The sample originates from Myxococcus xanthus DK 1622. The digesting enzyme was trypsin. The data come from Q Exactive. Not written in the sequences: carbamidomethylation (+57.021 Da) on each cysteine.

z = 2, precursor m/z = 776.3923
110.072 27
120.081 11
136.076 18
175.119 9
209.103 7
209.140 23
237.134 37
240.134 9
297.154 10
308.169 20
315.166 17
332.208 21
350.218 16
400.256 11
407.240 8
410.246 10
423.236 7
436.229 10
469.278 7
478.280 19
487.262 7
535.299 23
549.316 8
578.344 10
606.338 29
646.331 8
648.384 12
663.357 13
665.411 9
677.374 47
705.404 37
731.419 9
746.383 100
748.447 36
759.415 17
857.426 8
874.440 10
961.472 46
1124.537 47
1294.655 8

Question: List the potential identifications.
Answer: GSLGLYSQPPETFR (99%)

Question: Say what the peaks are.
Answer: 746.383 = y6 | 1124.537 = y9 | 961.472 = y8 | 136.076 = imm Y | 315.166 = b4 | 120.081 = imm F | 297.154 = b4-H2O | 874.440 = y7 | 410.246 = b5-H2O | 175.119 = y1 | 240.134 = b3-H2O | 1294.655 = y11 | 857.426 = y7-NH3 | 423.236 = y3

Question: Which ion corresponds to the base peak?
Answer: Assignment for m/z 746.383: y6, i.e. the last 6 residues (PPETFR), charge 1+.

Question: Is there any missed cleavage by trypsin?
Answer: The peptide contains none.

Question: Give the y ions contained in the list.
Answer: y1, y3, y6, y7, y8, y9 and y11.